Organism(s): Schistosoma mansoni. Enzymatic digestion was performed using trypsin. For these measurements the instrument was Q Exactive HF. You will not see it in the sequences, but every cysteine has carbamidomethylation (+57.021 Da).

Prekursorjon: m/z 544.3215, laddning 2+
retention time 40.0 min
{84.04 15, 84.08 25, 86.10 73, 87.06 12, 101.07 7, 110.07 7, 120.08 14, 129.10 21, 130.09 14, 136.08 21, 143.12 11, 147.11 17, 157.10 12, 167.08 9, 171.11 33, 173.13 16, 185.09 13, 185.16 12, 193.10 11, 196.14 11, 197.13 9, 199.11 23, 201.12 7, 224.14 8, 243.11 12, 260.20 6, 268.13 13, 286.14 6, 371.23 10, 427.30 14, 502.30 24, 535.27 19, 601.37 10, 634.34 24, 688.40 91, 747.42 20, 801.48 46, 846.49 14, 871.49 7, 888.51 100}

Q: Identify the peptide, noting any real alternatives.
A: QLVLVGTTEK, 99%

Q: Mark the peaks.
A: 147.11 = y1, 535.27 = y5, 634.34 = y6, 747.42 = y7, 846.49 = y8, 129.10 = y1-H2O, 130.09 = y1-NH3, 224.14 = b2-H2O, 101.07 = a1, 371.23 = internal-LVGT, 84.04 = imm(E-H2O), 84.08 = imm(K-NH3), 86.10 = imm(L/I)
Probably co-isolated: TPSLSVNQLK/2 at m/z 543.81, with 199.11 = b2, 260.20 = y2, 286.14 = b3, 502.30 = y4, 601.37 = y5, 688.40 = y6, 801.48 = y7, 888.51 = y8